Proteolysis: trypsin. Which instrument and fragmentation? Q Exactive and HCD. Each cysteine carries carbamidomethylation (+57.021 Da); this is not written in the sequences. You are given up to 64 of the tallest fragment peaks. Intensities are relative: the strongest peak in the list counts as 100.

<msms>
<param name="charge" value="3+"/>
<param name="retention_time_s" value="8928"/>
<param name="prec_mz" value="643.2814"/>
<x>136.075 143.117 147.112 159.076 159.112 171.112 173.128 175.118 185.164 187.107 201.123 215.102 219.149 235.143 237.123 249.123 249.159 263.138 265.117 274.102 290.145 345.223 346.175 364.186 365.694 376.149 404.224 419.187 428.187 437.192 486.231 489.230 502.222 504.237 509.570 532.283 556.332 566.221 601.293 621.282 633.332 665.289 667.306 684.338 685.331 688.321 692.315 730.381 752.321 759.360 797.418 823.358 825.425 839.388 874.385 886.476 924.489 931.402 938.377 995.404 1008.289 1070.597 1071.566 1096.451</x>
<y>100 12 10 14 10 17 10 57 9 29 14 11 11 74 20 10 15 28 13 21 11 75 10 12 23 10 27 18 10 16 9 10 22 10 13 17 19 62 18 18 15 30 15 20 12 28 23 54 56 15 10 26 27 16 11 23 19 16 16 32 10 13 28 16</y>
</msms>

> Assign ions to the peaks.
y1 at 175.118; y2 at 290.145; y3 at 419.187; y4 at 566.221; y5 at 665.289; y6 at 752.321; y7 at 823.358; y8 at 938.377; y9 at 995.404; y10 at 1096.451; b2 at 263.138; b3 at 364.186; y4-CH4SO at 502.222; y5-CH4SO at 601.293; y6-CH4SO at 688.321; y7-CH4SO at 759.360; y8-CH4SO at 874.385; y9-CH4SO at 931.402; b3-H2O at 346.175; b6-H2O at 667.306; a2 at 235.143; int SA at 159.076; int SV-CO at 159.112; int VT-CO at 173.128; int SV at 187.107; int VT at 201.123; int TY-CO at 237.123; int FT at 249.123; int TY at 265.117; int TGD at 274.102; int VM(ox)E at 376.149; immonium Y at 136.075

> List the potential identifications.
* YVTYSAFTGDASVM(ox)EDR (0.99)

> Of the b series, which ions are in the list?
b2 and b3.

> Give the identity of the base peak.
The ion immonium Y gives the peak at m/z 136.075; it corresponds to the immonium ion of tyrosine.